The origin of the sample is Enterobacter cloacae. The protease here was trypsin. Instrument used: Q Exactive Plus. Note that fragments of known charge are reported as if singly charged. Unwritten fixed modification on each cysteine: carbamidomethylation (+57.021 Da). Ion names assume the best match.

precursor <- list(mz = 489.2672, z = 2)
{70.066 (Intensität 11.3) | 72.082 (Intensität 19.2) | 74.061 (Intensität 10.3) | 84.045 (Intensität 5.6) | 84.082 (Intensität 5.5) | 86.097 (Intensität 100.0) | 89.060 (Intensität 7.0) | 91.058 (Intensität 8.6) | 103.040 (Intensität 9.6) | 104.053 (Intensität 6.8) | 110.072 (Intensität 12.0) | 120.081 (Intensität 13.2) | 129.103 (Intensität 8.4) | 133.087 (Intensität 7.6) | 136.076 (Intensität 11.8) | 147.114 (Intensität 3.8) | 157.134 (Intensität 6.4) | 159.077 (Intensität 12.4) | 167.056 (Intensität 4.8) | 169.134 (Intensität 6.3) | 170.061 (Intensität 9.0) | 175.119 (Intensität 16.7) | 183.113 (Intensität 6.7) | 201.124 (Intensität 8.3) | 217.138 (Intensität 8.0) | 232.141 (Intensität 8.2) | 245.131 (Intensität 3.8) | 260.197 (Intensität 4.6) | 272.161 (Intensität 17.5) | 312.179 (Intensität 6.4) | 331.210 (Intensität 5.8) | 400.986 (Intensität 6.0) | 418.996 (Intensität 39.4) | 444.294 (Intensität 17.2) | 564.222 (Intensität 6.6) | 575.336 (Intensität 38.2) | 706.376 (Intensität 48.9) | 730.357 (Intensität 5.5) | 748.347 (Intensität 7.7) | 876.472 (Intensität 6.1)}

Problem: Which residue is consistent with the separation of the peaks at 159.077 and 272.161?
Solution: The two peaks differ by 113.084; this matches leucine or isoleucine (L/I), residue mass 113.084.

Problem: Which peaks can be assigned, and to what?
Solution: 86.097 (L/I immonium); 706.376 (y6); 575.336 (y5); 72.082 (V immonium); 272.161 (b3); 444.294 (y4); 175.119 (y1); 159.077 (b2); 74.061 (a1); 232.141 (y2); 217.138 (int. LM-CO); 104.053 (M immonium); 331.210 (y3); 245.131 (int. LM)

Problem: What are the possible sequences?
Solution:
  TGLMMLVGR (confidence 99%)

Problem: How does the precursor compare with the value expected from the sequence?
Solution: Calculated m/z: 489.2672; error: +0.1 ppm.